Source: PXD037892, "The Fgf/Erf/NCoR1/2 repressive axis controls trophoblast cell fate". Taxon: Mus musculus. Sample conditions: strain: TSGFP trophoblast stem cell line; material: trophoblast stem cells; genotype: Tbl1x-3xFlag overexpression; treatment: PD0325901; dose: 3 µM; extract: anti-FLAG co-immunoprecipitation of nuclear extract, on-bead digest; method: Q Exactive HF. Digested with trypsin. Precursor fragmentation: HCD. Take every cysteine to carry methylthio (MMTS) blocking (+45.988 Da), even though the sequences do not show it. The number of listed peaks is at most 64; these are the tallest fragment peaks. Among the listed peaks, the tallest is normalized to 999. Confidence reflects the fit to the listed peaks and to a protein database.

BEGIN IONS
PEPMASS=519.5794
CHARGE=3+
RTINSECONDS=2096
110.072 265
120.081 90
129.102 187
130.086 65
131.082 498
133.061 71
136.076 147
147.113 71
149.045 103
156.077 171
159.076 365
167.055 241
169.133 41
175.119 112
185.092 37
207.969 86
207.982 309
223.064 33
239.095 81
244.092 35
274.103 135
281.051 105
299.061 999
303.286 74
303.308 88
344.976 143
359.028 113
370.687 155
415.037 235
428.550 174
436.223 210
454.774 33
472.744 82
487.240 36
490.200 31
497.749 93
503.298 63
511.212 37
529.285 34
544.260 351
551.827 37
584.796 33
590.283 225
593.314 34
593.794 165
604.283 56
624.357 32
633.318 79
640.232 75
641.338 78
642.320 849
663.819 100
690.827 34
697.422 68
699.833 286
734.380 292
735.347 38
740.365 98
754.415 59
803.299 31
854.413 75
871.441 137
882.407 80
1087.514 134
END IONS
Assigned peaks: 110.072 = immonium H, 131.082 = a(2), 159.076 = b(2), 175.119 = y(1), 274.103 = b(3), 428.550 = y(13)(3+), 436.223 = y(9)(2+), 544.260 = y(11)(2+), 593.794 = y(12)(2+), 633.318 = y(13)-18(2+), 642.320 = y(13)(2+), 690.827 = y(14)-18(2+), 699.833 = y(14)(2+), 734.380 = y(8), 735.347 = y(15)(2+), 854.413 = y(9)-17, 871.441 = y(9), 1087.514 = y(11)
Top candidate: SADPVSEHGGSTSAVR [firm, 99%]
Modifications: none
Elemental formula: C62H101N21O26
Calculated mass: 1555.7227 Da
Precursor error: -4.0 ppm
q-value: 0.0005
Source protein: 182 kDa tankyrase-1-binding protein (Tnks1bp1, P58871)
Protein's organism: Mus musculus